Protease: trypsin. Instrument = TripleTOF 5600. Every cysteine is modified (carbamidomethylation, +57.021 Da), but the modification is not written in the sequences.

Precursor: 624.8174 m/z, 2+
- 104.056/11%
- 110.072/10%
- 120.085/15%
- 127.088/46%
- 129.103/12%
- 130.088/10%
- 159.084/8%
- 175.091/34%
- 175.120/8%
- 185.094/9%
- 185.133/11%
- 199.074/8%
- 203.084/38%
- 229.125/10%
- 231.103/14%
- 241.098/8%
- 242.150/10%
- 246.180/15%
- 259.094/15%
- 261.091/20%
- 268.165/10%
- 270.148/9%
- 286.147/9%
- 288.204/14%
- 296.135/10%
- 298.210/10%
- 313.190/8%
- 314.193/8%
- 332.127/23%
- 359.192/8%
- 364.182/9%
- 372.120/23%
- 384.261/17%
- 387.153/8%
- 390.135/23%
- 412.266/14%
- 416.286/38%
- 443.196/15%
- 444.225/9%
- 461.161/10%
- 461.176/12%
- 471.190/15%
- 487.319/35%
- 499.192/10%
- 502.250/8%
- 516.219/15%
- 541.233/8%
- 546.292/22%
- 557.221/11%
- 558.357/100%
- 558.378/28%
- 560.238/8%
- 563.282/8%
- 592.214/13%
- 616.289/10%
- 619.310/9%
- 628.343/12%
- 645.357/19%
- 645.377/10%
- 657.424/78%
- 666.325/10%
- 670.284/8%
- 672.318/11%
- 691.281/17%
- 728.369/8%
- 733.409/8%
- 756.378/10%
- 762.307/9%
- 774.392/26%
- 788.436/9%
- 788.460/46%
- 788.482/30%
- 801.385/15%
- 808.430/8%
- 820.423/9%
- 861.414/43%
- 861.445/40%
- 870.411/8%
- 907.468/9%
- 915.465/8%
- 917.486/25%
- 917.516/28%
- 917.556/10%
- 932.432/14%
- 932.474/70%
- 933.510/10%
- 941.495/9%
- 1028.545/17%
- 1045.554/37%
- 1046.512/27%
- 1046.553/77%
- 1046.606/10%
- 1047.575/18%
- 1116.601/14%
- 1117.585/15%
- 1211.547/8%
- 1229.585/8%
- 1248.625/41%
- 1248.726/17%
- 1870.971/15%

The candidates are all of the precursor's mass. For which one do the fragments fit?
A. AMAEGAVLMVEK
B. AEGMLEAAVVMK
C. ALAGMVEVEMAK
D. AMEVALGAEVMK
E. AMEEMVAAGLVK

It's E: AMEEMVAAGLVK. The b and y ions that match come to 2 for A, 0 for B, 2 for C, 4 for D and 14 for E.

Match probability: 99%
Annotated peaks: 129.103 (y1-H2O) | 130.088 (y1-NH3) | 175.091 (a2) | 203.084 (b2) | 242.150 (internal-VAA) | 246.180 (y2) | 332.127 (b3) | 372.120 (internal-MEE-H2O) | 390.135 (internal-MEE) | 416.286 (y4) | 461.176 (b4) | 487.319 (y5) | 558.357 (y6) | 592.214 (b5) | 657.424 (y7) | 691.281 (b6) | 762.307 (b7) | 788.460 (y8) | 917.516 (y9) | 1028.545 (y10-H2O) | 1046.553 (y10) | 1248.625 (prec)